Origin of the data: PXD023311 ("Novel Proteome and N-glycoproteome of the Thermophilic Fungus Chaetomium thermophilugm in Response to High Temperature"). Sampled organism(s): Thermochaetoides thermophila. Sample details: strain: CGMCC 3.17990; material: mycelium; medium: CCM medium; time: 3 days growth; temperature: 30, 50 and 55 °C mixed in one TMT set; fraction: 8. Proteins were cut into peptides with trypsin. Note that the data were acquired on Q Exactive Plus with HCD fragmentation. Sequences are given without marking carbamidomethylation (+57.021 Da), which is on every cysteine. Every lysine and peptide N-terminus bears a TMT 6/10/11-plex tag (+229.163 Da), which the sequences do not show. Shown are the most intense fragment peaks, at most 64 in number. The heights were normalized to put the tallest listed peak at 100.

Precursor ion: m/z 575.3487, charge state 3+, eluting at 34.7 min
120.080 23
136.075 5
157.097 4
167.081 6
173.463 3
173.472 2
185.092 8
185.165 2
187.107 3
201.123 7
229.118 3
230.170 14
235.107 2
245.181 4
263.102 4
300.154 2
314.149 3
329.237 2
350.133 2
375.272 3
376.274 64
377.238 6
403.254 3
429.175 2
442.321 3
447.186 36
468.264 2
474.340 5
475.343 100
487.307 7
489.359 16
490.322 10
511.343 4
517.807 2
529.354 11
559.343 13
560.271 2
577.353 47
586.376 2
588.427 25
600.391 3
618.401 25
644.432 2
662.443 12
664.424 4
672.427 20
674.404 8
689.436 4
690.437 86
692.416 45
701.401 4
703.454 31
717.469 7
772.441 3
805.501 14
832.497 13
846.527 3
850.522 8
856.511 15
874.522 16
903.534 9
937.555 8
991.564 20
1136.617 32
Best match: FLSLPSFDIVK
P(correct): 0.99
Modifications: only the fixed ones | Matched intensity: 72% | Peptide ends: one end was not made by the enzyme | Order not fixed by the main ion series: none
Assignments: 120.08: imm F, 157.10: int PS-CO, 167.08: int PS-H2O, 185.09: int PS, 201.12: int LS, 229.12: int DI, 230.17: tag ion, 235.11: int SF, 263.10: int FD, 350.13: int SFD, 376.27: y1, 377.24: b1, 447.19: int PSFD, 475.34: y2, 490.32: b2, 517.81: y7++, 559.34: b3-H2O, 560.27: int PSFDI, 577.35: b3, 588.43: y3, 662.44: a4, 672.43: b4-H2O, 674.40: y10++, 690.44: b4, 703.45: y4, 846.53: a6, 850.52: y5, 856.51: b6-H2O, 874.52: b6, 937.56: y6, 1136.62: b8